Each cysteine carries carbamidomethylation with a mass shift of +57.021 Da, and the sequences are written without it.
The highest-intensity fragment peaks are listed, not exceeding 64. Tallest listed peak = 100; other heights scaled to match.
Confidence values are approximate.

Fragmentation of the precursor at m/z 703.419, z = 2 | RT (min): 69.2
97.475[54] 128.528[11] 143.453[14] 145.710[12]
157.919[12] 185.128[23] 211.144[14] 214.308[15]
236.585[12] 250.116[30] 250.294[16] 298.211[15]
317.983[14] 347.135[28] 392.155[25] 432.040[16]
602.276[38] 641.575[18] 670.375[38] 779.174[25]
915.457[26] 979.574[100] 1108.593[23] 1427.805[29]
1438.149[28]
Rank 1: IAIEPLVPSELPK [probable]
Formula: C66H112N14O19
Cleavages seen: 4 of 12
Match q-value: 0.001
Observed mass: 1404.823 Da
Assignments:
m/z 185.13: b2
m/z 298.21: b3
m/z 670.38: y6
m/z 979.57: y9

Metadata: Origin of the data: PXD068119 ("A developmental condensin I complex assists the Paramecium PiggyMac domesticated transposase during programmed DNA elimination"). This one is from Paramecium tetraurelia. Protease for the digest: trypsin. Spectrometer: timsTOF Pro 2.